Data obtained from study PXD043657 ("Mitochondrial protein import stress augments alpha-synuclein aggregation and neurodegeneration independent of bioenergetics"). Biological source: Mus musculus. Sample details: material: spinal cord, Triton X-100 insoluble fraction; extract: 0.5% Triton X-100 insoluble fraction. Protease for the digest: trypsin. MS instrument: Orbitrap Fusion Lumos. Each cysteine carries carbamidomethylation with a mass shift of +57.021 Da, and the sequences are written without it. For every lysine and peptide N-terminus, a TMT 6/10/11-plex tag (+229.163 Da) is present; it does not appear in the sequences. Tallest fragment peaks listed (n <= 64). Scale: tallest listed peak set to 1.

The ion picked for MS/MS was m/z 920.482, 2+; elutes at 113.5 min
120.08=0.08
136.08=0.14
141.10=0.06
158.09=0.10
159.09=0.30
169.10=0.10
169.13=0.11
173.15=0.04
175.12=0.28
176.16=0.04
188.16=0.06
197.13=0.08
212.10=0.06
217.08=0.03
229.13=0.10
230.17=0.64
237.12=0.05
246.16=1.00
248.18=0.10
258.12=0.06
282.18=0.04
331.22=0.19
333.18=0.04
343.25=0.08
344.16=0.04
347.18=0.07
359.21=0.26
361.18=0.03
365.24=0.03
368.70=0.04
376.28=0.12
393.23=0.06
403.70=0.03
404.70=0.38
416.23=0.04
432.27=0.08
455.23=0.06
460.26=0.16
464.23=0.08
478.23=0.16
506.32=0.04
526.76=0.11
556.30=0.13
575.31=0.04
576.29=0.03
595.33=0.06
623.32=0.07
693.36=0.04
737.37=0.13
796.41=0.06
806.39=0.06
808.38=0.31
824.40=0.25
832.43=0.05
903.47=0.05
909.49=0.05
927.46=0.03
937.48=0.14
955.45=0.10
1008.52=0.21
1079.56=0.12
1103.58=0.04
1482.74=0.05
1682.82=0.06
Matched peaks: Y immonium = 136.08 | y1-NH3 = 158.09 | W immonium = 159.09 | y1 = 175.12 | int(TD) = 217.08 | y2-NH3 = 229.13 | whole tag = 230.17 | y2 = 246.16 | int(AW) = 258.12 | a1 = 331.22 | y3-NH3 = 344.16 | b1 = 359.21 | y3 = 361.18 | a2 = 432.27 | b2 = 460.26 | int(YNSL) = 478.23 | y5 = 575.31 | a3 = 595.33 | b3 = 623.32 | b4 = 737.37 | a5 = 796.41 | b5-H2O = 806.39 | b5 = 824.40 | y7 = 832.43 | y8 = 903.47 | a6 = 909.49 | b6 = 937.48 | b7 = 1008.52 | b8 = 1079.56 | y10 = 1103.58
Shortlist:
1. ETYNSLAAWLTDAR: very strong, 99%
Modifications: only the fixed ones; Formula: C79[13C]4H127N20[15N]O26; Matched intensity: 64%; Neutral mass: 1838.949 Da